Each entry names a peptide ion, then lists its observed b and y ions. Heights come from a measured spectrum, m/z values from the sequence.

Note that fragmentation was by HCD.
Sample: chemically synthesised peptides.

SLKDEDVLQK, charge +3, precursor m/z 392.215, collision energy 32
147.113 | 55 "y1"
194.631 | 8 "y3 2+"
201.123 | 20 "b2"
222.626 | 1 "b4 2+"
244.166 | 3 "y4 2+"
275.171 | 45 "y2"
287.148 | 3 "b5 2+"
329.218 | 5 "b3"
344.661 | 5 "b6 2+"
388.255 | 100 "y3"
444.245 | 25 "b4"
487.324 | 23 "y4"
487.761 | 16 "y8 2+"
544.303 | 1 "y9 2+"
573.288 | 16 "b5"
602.351 | 6 "y5"
688.315 | 48 "b6"
731.393 | 4 "y6"
787.383 | 5 "b7"
846.420 | 15 "y7"

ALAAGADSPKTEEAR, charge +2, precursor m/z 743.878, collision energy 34
175.119 | 12 "y1"
185.128 | 85 "b2"
246.156 | 51 "y2"
256.166 | 95 "b3"
327.203 | 11 "b4"
375.199 | 14 "y3"
384.224 | 14 "b5"
415.722 | 10 "y7 2+"
455.261 | 5 "b6"
459.238 | 18 "y8 2+"
504.241 | 8 "y4"
516.751 | 10 "y9 2+"
552.270 | 16 "y10 2+"
570.288 | 4 "b7"
580.781 | 54 "y11 2+"
605.289 | 19 "y5"
616.299 | 79 "y12 2+"
621.304 | 2 "b13 2+"
651.818 | 100 "y13 2+"
657.320 | 6 "b8"
708.360 | 18 "y14 2+"
733.384 | 9 "y6"
830.437 | 76 "y7"
917.469 | 78 "y8"
1032.496 | 56 "y9"
1103.533 | 24 "y10"
1112.558 | 2 "b12"
1160.554 | 86 "y11"
1231.591 | 44 "y12"
1241.601 | 6 "b13"
1302.628 | 35 "y13"

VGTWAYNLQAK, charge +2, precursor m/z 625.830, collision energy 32
147.113 | 8 "y1"
157.097 | 16 "b2"
218.150 | 17 "y2"
258.145 | 13 "b3"
346.208 | 17 "y3"
444.224 | 1 "b4"
459.293 | 17 "y4"
497.261 | 11 "y8 2+"
515.261 | 1 "b5"
573.336 | 25 "y5"
736.399 | 71 "y6"
807.436 | 100 "y7"
993.515 | 31 "y8"
1094.563 | 4 "y9"
1151.584 | 15 "y10"

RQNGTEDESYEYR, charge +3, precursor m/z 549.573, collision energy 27
175.119 | 6 "y1"
228.619 | 2 "b4 2+"
279.143 | 5 "b5 2+"
285.167 | 9 "b2"
315.648 | 12 "y4 2+"
338.182 | 34 "y2"
359.164 | 6 "y5 2+"
399.210 | 13 "b3"
401.178 | 10 "b7 2+"
456.231 | 14 "b4"
465.699 | 2 "b8 2+"
467.225 | 52 "y3"
509.215 | 8 "b9 2+"
557.279 | 34 "b5"
630.288 | 71 "y4"
686.322 | 45 "b6"
717.320 | 100 "y5"
801.349 | 44 "b7"
846.363 | 23 "y6"
930.391 | 24 "b8"
961.390 | 31 "y7"
1017.423 | 9 "b9"
1090.432 | 9 "y8"

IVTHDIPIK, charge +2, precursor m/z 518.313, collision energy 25
147.113 | 19 "y1"
213.160 | 31 "b2"
260.197 | 2 "y2"
314.207 | 6 "b3"
340.192 | 2 "b6 2+"
357.250 | 21 "y3"
361.713 | 11 "y6 2+"
388.719 | 7 "b7 2+"
412.237 | 100 "y7 2+"
451.266 | 3 "b4"
461.771 | 32 "y8 2+"
470.334 | 16 "y4"
566.293 | 16 "b5"
585.361 | 11 "y5"
679.377 | 22 "b6"
722.420 | 16 "y6"
776.430 | 4 "b7"
823.467 | 76 "y7"
889.514 | 13 "b8"
922.536 | 7 "y8"